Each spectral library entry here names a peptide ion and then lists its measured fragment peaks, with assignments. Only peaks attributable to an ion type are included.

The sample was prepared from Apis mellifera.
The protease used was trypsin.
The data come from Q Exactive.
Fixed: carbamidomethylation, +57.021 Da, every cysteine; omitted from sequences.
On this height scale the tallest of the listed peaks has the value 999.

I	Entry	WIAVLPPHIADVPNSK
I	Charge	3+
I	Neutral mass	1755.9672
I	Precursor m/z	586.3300
#M/Z,int,annotation
110.071,268,imm H
129.102,268,y1-H2O
130.086,133,y1-NH3
147.113,176,y1
159.092,682,imm W
216.134,34,y2-H2O
234.144,159,y2
272.175,999,a2
284.196,138,internal IAV
299.134,34,internal PNS
348.193,39,y3
371.207,40,b3
428.214,49,y4-NH3
445.243,502,y4
526.298,44,y5-H2O
544.311,249,y5
578.800,41,y11-H2O++
631.322,410,internal PPHIAD
730.382,725,y7
843.453,224,y8
980.507,369,y9
1077.558,397,y10
1174.625,875,y11
Confidence in the match: 99%

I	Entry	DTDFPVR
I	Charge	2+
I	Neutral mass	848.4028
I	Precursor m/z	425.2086
#M/Z,int,annotation
120.081,416,imm F
175.119,853,y1
189.087,460,a2
199.071,351,b2-H2O
217.082,171,b2
257.160,40,y2-NH3
259.655,30,y4++
274.187,51,y2
314.098,148,b3-H2O
332.111,51,b3
353.228,40,y3-H2O
354.213,239,y3-NH3
371.239,747,y3
501.287,60,y4-NH3
518.309,999,y4
633.336,665,y5
Confidence in the match: 98%

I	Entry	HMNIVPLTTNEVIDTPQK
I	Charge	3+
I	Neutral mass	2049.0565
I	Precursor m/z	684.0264
#M/Z,int,annotation
110.071,506,imm H
129.102,658,y1-H2O
130.086,339,y1-NH3
147.113,470,y1
228.134,62,y4-H2O++
258.146,57,y2-NH3
343.161,70,internal NEV
372.223,559,y3
383.148,121,b3
468.235,109,a4
473.270,287,y4
496.230,418,b4
588.294,105,y5
595.298,999,b5
701.384,313,y6
800.436,205,y7
805.434,138,b7
Confidence in the match: 99%